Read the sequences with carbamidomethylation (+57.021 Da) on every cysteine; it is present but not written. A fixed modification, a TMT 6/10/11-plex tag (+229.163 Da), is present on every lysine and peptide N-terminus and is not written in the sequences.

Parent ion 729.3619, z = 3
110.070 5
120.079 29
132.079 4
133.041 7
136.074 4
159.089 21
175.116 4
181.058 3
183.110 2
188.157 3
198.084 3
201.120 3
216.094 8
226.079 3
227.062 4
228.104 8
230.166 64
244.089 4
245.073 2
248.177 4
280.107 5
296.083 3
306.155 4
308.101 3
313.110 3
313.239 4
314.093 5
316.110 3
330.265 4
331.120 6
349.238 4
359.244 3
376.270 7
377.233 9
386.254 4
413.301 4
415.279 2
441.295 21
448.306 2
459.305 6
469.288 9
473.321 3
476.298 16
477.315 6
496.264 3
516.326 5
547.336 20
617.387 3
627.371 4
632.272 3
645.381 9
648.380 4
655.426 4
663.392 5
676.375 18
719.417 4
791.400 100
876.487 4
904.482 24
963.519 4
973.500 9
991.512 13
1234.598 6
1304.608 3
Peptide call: no reliable match

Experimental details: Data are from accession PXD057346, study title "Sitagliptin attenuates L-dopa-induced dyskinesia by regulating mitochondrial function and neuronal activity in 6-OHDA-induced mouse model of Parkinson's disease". organism=Mus musculus. Sample details: run type: fraction series; material: striatum; mixed conditions: vehicle + L-dopa and sitagliptin + L-dopa; fraction: fraction 03. Cleavage enzyme: trypsin. How were the spectra acquired? On Orbitrap Exploris 240, using HCD.